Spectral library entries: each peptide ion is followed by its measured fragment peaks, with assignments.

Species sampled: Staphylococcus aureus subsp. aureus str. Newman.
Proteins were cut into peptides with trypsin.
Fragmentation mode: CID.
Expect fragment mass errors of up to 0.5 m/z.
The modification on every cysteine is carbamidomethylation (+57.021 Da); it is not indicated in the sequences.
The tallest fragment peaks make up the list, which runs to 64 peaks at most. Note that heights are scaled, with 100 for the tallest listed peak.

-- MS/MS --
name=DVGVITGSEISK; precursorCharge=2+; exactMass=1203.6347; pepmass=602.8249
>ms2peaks
(187.13,8%) [a2]
(195.18,2%)
(215.07,9%) [b2]
(260.18,4%)
(272.19,13%) [b3]
(282.24,5%)
(286.16,2%)
(308.26,5%)
(325.00,3%)
(343.17,19%) [a4]
(371.13,34%) [b4]
(389.29,3%)
(456.36,5%) [a5]
(464.19,3%)
(476.35,4%) [y4]
(483.45,3%)
(484.30,19%) [b5]
(486.96,4%)
(488.34,3%)
(491.39,3%)
(495.17,60%)
(495.83,27%) [y10++]
(535.61,4%)
(538.93,3%)
(546.29,23%) [y5-NH3]
(557.43,3%)
(563.36,4%) [y5]
(567.50,14%)
(571.16,3%)
(573.32,3%)
(575.43,3%)
(576.52,7%)
(580.17,13%)
(580.95,3%)
(584.37,10%)
(585.41,28%) [b6]
(586.39,3%) [b6 isotope]
(590.48,4%)
(591.25,4%)
(593.62,48%) [precursor-H2O++]
(620.34,29%) [y6]
(715.44,5%)
(720.52,5%)
(721.44,50%) [y7]
(729.46,3%) [b8]
(741.49,3%)
(748.84,3%)
(789.59,3%)
(791.48,8%)
(816.48,4%) [y8-H2O]
(834.48,100%) [y8]
(897.56,14%)
(906.55,28%)
(907.64,8%)
(933.57,3%) [y9]
(945.50,7%)
(962.65,3%)
(963.45,5%)
(971.54,7%) [b10]
(988.60,3%)
(989.66,7%)
(990.66,31%) [y10]
(992.71,3%)
(1058.73,6%)
ID confidence: 99%

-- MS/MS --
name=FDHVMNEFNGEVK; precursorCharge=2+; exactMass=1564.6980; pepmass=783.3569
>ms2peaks
(332.18,6%)
(382.21,14%) [b3-H2O]
(400.18,21%) [b3]
(427.34,8%)
(432.30,6%) [y4]
(435.26,8%)
(436.31,11%)
(453.15,7%)
(471.28,9%) [a4]
(481.28,7%) [b4-H2O]
(499.28,25%) [b4]
(546.30,9%) [y5]
(630.31,15%) [b5]
(644.38,4%)
(652.45,72%) [y11++]
(665.52,8%)
(692.53,5%)
(693.40,20%) [y6]
(701.94,5%)
(710.07,14%) [y12++]
(715.78,5%)
(719.15,5%)
(721.48,4%)
(727.56,5%)
(730.67,7%)
(739.47,10%)
(743.90,16%)
(744.51,13%)
(748.50,5%)
(752.86,12%)
(759.02,7%)
(761.04,15%)
(762.35,4%)
(763.26,4%)
(765.29,27%)
(766.17,38%)
(767.69,12%)
(768.48,7%)
(774.57,100%) [precursor-H2O++]
(822.48,10%) [y7]
(873.44,16%) [b7]
(874.40,5%) [b7 isotope]
(901.51,5%)
(919.46,4%) [y8-NH3]
(936.47,43%) [y8]
(937.53,8%) [y8 isotope]
(992.46,6%) [a8]
(1020.49,8%) [b8]
(1050.59,5%) [y9-NH3]
(1067.49,93%) [y9]
(1068.60,30%) [y9 isotope]
(1121.80,9%)
(1134.42,7%) [b9]
(1166.62,35%) [y10]
(1167.68,10%) [y10 isotope]
(1234.67,23%)
(1235.72,8%)
(1302.62,6%) [b11-H2O]
(1320.64,13%) [b11]
(1321.67,7%) [b11 isotope]
(1371.89,12%)
(1373.00,7%)
(1419.57,10%) [b12]
(1420.74,8%) [b12 isotope]
ID confidence: 99%

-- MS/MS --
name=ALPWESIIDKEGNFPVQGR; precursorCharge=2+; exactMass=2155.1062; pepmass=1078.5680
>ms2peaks
(413.24,7%)
(442.34,2%) [y4-NH3]
(556.31,13%) [y5]
(557.42,3%) [y5 isotope]
(684.43,3%) [b6]
(703.45,7%) [y6]
(726.40,4%)
(779.46,4%) [b7-H2O]
(780.53,6%)
(797.45,4%) [b7]
(841.45,7%)
(842.45,3%)
(845.43,5%)
(874.53,19%) [y8]
(875.47,9%) [y8 isotope]
(892.48,3%) [b8-H2O]
(910.56,5%) [b8]
(969.67,3%)
(977.89,13%)
(978.65,5%)
(986.81,100%) [y17++]
(987.67,9%)
(1003.55,17%) [y9]
(1004.57,6%) [y9 isotope]
(1007.83,3%)
(1025.66,4%) [b9]
(1037.77,4%)
(1043.80,8%)
(1052.80,2%)
(1060.52,4%)
(1061.59,6%)
(1098.79,4%)
(1101.76,8%)
(1131.65,26%) [y10]
(1132.64,13%) [y10 isotope]
(1165.58,3%)
(1185.10,4%)
(1230.83,3%)
(1246.76,21%) [y11]
(1247.67,11%) [y11 isotope]
(1264.73,3%) [b11-H2O]
(1265.76,2%)
(1282.72,7%) [b11]
(1283.76,3%) [b11 isotope]
(1328.83,5%)
(1342.05,3%)
(1359.77,19%) [y12]
(1360.77,9%) [y12 isotope]
(1417.82,3%)
(1427.90,3%)
(1453.90,3%) [b13]
(1472.80,4%) [y13]
(1473.79,3%) [y13 isotope]
(1559.88,10%) [y14]
(1560.88,6%) [y14 isotope]
(1561.82,3%)
(1600.95,4%) [b14]
(1601.94,3%) [b14 isotope]
(1616.73,3%)
(1688.84,4%) [y15]
(1715.94,6%)
(1811.05,4%)
(1828.90,5%)
(1876.11,3%)
ID confidence: 90%